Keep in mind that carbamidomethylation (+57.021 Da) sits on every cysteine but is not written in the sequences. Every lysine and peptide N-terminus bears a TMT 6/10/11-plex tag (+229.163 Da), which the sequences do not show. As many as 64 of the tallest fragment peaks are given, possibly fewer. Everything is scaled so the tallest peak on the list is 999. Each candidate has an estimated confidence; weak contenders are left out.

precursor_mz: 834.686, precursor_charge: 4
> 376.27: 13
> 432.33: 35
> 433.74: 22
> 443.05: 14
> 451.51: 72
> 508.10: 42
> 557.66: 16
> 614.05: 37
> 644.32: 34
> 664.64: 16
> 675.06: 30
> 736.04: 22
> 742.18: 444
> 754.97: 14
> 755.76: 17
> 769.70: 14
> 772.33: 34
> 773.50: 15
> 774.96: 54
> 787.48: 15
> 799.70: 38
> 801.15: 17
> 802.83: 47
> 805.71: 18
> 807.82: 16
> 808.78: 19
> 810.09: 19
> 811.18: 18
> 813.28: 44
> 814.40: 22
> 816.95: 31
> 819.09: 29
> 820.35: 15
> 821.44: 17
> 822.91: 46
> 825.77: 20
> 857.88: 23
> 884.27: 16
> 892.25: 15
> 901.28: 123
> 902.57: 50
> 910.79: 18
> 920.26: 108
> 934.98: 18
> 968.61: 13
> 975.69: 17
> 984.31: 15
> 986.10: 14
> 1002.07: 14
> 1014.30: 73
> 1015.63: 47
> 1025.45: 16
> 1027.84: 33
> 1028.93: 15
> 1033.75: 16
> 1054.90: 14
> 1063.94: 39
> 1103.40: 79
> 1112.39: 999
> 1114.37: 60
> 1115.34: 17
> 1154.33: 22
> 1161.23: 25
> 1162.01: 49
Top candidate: TTPDQELVPASEPVWERPWSVEEIRR, probability 0.99
Modified residues: only the fixed ones
Share of listed intensity explained: 56%
Bond coverage: 7 of 25
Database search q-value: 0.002
Source protein: WASH complex subunit 2C (WASHC2C, Q9Y4E1)
Protein positions: 5-30
Organism: Homo sapiens
Observed mass: 3334.715 Da
What each peak is: {"y14++": 920.26, "y18++": 1112.39, "y18+++": 742.18, "b2": 432.33, "b4": 644.32, "b5": 772.33, "b6": 901.28, "b7": 1014.30, "b5 M+1": 773.50}

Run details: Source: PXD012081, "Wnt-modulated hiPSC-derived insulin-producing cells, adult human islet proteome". Material from Homo sapiens was analysed. The proteins had been digested by trypsin. Spectra were acquired by CID fragmentation; the instrument was Orbitrap Fusion. Fragments were measured at unit resolution, so match them within 0.5 m/z.